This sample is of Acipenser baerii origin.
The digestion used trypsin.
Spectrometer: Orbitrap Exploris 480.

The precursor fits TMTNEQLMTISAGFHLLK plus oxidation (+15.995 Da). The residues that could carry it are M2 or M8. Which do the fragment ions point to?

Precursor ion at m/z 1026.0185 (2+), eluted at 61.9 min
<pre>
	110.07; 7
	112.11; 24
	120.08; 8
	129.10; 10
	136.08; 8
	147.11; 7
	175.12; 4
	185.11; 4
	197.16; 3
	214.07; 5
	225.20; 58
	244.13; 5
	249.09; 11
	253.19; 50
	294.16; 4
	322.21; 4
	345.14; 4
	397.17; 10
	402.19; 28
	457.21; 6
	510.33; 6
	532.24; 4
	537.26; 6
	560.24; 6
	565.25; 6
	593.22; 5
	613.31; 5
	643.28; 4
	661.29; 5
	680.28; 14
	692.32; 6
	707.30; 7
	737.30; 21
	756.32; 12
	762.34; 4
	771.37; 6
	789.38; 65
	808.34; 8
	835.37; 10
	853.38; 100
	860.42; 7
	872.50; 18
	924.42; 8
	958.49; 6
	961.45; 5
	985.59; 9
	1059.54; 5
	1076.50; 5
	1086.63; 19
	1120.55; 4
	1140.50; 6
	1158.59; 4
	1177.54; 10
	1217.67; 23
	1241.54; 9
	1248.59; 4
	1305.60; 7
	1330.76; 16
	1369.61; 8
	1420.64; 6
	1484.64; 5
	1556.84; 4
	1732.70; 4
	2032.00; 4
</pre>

Site = M2; peptide = TM[+15.9949]TNEQLMTISAGFHLLK. b2 at 249.09, y11 at 1217.67 and y12 at 1330.76 can be explained by M2 but not by M8.

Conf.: almost certain, 99%
Fragment assignments:
- 147.11: y1
- 510.33: y4
- 872.50: y8
- 985.59: y9
- 1086.63: y10
- 1217.67: y11
- 1330.76: y12
- 249.09: b2
- 593.22: b5
- 110.07: immonium H
- 120.08: immonium F